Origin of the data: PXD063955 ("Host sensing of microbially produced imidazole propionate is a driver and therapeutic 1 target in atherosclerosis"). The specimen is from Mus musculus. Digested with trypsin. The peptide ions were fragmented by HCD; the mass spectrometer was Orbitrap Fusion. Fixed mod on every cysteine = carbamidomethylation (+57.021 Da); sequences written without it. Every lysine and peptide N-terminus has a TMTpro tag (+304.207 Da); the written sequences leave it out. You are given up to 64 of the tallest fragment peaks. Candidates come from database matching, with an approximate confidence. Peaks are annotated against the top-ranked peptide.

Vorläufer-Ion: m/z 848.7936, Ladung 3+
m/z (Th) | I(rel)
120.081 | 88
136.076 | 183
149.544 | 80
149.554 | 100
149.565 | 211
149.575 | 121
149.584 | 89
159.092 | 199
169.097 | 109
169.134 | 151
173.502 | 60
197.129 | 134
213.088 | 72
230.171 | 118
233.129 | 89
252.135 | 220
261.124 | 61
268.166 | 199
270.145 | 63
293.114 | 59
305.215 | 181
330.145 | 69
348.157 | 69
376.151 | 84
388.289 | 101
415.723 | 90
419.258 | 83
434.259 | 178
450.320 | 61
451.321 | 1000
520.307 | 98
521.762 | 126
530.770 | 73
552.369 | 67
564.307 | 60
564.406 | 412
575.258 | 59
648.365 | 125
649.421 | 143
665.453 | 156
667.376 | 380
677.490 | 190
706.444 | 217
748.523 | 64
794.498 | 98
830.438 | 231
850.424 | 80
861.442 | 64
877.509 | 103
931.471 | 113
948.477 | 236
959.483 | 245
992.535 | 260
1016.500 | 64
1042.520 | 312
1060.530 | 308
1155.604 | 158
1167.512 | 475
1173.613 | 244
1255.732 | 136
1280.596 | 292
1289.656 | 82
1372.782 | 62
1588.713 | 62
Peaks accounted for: 451.321: y1 | 667.376: b3 | 1042.520: b6-H2O | 1060.530: b6 | 959.483: b5 | 1173.613: b7 | 830.438: b4 | 706.444: y4 | 268.166: int. PVA | 136.076: Imm-Y | 305.215: intact tag | 1155.604: b7-H2O | 649.421: y3 | 877.509: y6 | 520.307: b2 | 120.081: Imm-F | 419.258: b1 | 552.369: y2
Candidate: NTFYETLPVAINGNGPTK
Confidence: 90%
Modified residues: only the fixed ones | Elemental formula: C103[13C]14H184N24[15N]4O34 | Monoisotopic mass: 2543.3881 Da | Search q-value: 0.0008 | Species: Mus musculus | Order not fixed by the main ion series: P8-N12, G13-N14